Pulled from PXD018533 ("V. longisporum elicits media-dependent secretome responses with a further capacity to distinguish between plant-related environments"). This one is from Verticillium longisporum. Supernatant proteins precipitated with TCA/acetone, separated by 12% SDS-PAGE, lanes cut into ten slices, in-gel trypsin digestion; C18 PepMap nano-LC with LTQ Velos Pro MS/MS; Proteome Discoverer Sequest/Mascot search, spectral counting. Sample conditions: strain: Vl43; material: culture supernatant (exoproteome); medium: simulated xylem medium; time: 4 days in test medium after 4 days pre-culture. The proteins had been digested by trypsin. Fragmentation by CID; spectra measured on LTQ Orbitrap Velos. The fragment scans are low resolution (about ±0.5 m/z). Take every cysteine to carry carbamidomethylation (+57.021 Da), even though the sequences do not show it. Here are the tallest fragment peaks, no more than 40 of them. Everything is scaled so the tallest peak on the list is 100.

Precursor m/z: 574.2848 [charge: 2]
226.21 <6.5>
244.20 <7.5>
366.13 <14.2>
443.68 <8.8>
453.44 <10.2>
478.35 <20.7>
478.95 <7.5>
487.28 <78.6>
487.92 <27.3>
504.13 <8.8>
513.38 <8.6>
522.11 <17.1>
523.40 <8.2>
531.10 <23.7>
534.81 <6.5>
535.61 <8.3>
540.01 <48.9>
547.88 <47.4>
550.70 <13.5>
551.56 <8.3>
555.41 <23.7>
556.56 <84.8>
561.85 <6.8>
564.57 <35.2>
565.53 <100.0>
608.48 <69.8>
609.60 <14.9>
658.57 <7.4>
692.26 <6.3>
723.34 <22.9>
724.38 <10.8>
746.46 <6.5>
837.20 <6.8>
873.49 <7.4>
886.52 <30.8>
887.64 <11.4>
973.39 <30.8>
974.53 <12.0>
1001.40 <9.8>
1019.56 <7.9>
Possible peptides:
1. SSSYDGYLKK	secure
Monoisotopic mass: 1146.5557 Da
Mass error: -0.6 ppm
Intensity explained: 59%
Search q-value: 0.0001
Stretches of unproven order: G6-L8
Assignments: {"precursor-H2O 2+": 565.53, "y8 2+": 487.28, "y5": 608.48, "b5": 540.01, "y7": 886.52, "y8": 973.39, "y9 2+": 531.10, "y6": 723.34, "y8-H2O 2+": 478.35, "b5-H2O": 522.11, "y5 isotope": 609.60, "y8 isotope": 974.53, "y7 isotope": 887.64, "y6 isotope": 724.38, "b9": 1001.40, "y7 2+": 443.68, "b3-H2O": 244.20, "b8": 873.49}